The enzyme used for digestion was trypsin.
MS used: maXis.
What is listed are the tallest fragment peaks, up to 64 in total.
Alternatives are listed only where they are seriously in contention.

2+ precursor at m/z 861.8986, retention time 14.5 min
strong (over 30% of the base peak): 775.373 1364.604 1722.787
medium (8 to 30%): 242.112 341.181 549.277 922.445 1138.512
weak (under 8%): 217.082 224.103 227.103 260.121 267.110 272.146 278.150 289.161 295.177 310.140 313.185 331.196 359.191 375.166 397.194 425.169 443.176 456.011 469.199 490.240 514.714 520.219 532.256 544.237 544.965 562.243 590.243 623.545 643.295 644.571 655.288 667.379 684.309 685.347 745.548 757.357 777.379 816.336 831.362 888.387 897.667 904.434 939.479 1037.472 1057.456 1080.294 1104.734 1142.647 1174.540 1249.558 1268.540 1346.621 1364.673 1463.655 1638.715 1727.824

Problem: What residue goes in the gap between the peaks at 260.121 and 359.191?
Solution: Gap 99.070: valine (V), residue mass 99.068.

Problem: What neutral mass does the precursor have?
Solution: 1721.783 Da. Working: subtract the proton mass 1.00728 from the m/z, then multiply by 2.

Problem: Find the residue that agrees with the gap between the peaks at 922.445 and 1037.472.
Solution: Taking the difference yields 115.027, in agreement with aspartate (D), residue mass 115.027.

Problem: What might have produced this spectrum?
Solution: ASTVPETDFPEPYNR
Match probability: 99%

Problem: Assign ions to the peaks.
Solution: 1364.604 y(11), 1722.787 parent, 775.373 y(6), 922.445 y(7), 549.277 y(4), 242.112 b(3)-H2O, 341.181 b(4)-H2O, 1138.512 y(9), 443.176 int(PETD), 532.256 y(4)-NH3, 227.103 int(PE), 1037.472 y(8), 359.191 b(4), 590.243 int(PETDF), 331.196 a(4), 1463.655 y(12), 375.166 int(PYN), 757.357 y(6)-H2O, 289.161 y(2), 1174.540 b(11), 1249.558 y(10)-H2O, 904.434 y(7)-H2O, 217.082 int(TD), 260.121 b(3)